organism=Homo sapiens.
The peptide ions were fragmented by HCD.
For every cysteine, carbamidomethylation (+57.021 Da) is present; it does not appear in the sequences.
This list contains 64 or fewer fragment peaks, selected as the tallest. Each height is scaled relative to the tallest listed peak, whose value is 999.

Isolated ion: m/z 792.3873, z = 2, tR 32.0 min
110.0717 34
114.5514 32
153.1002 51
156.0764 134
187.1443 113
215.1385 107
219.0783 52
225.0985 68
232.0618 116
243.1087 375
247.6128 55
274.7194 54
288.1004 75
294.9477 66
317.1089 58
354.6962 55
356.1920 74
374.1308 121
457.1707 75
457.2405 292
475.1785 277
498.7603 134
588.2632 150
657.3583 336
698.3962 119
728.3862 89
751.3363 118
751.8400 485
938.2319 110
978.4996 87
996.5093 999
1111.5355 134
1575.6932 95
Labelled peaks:
  156.0764 y1 +H
  243.1087 y2 +S
  356.1920 y3 +I
  457.2405 y4 +T
  657.3583 y6 +SI
  728.3862 y7 +A
  996.5093 y10 +PGN
  498.7603 y10 2+
  1111.5355 y11 +D
  215.1385 b2 +IT
  588.2632 b6
  225.0985 y2-H2O
  978.4996 y10-H2O
  187.1443 a2
  317.1089 int(SND)
  374.1308 int(GSND)
  110.0717 imm H
Likeliest peptide: ITGSNDPGNASITISH
Assignment confidence: 0.99
Modifications: none; Molecular formula: C65H106N20O26; Share of listed intensity explained: 64%; Protein: V-set and immunoglobulin domain-containing protein 1 (VSIG1, Q86XK7); Protein positions: 90-105; Measured neutral mass: 1582.760 Da; Residues whose order the peaks leave open: I1-T2, G3-N5, P7-N9, S11-I12